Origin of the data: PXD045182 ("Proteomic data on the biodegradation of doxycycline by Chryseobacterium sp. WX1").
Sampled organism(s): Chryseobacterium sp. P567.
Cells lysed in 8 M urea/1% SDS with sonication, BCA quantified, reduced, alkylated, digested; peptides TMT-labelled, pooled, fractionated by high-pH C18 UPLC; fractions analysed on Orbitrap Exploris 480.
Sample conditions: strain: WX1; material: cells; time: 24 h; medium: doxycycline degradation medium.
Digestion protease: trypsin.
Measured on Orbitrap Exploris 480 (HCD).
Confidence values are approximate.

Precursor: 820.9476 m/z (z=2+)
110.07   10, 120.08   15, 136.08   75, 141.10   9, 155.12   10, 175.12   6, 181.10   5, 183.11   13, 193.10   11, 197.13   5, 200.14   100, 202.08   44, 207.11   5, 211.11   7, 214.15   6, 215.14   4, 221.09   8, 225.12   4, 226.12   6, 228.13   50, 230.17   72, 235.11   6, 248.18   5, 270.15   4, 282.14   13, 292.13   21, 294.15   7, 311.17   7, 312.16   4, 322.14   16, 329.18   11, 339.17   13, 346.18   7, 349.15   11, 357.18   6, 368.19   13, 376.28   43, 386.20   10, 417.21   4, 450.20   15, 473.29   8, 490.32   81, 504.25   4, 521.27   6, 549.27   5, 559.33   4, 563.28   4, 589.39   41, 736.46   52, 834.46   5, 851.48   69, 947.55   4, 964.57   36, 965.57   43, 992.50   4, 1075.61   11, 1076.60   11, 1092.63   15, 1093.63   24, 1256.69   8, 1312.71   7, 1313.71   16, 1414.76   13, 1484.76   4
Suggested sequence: NITGYQIDFVNK[TMT6plex]
Certainty: 0.99
Runners-up: nothing close
Mods: a TMT 6/10/11-plex tag on K12 | Bond coverage: 10 of 11 | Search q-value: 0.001 | From protein: M1 family peptidase (EU348_06215, A0A411DKA6) | Residues: 677-688 | Order not fixed by the main ion series: N1-I2
Peak labels: 120.08 (immonium F) | 136.08 (immonium Y) | 193.10 (int(GY-28)) | 197.13 (int(IT-18)) | 200.14 (a_2) | 211.11 (b_2-17) | 215.14 (int(IT)) | 221.09 (int(GY)) | 228.13 (b_2) | 230.17 (cleaved tag) | 292.13 (int(YQ)) | 311.17 (b_3-18) | 312.16 (b_3-17) | 322.14 (int(TGY)) | 329.18 (b_3) | 349.15 (int(GYQ)) | 357.18 (int(QID)) | 368.19 (b_4-18) | 376.28 (y_1) | 386.20 (b_4) | 450.20 (int(TGYQ)) | 473.29 (y_2-17) | 490.32 (y_2) | 504.25 (int(QIDF)) | 521.27 (a_5) | 549.27 (b_5) | 589.39 (y_3) | 736.46 (y_4) | 834.46 (y_5-17) | 851.48 (y_5) | 964.57 (y_6) | 965.57 (y_6 isotope) | 1075.61 (y_7-17) | 1076.60 (y_7-17 isotope) | 1092.63 (y_7) | 1312.71 (y_9)